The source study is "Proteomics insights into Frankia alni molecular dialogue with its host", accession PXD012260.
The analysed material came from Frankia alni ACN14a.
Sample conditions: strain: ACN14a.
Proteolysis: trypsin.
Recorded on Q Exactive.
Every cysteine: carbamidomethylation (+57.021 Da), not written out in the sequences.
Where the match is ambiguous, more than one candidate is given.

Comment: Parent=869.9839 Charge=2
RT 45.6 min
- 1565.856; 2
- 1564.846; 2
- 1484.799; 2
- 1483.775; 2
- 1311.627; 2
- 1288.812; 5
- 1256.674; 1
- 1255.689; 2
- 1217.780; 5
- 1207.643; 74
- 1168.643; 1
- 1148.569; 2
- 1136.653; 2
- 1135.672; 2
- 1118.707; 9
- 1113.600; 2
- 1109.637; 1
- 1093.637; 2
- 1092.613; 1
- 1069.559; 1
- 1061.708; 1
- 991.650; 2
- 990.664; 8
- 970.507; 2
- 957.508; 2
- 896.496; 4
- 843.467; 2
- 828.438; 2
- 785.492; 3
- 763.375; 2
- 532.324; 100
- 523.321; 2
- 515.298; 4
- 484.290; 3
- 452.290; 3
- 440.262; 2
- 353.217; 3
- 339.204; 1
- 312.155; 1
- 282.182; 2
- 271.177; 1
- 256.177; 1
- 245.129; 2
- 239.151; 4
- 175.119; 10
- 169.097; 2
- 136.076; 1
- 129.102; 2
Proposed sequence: VRVEAAGVNPVDPFIR (almost certain)
Modifications: none | Theoretical neutral mass: 1737.9526 Da | Mass error: +0.4 ppm | Share of listed intensity explained: 75% | Backbone bonds with an ion: 8 of 15 | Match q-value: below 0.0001 | Protein match: Oxidoreductase (FRAAL4891, Q0RG57) | Location: 32-47 | Species: Frankia alni
Interpreted peaks: 532.324 y4, 1207.643 b12, 175.119 y1, 515.298 y4-NH3, 239.151 b2-NH3, 896.496 b9, 484.290 b4, 843.467 y7, 1255.689 y12, 957.508 y8, 1483.775 y14, 1565.856 b15 isotope, 1113.600 y10, 245.129 internal PF, 1564.846 b15, 1092.613 b11, 271.177 y2-NH3, 312.155 internal PVD, 256.177 b2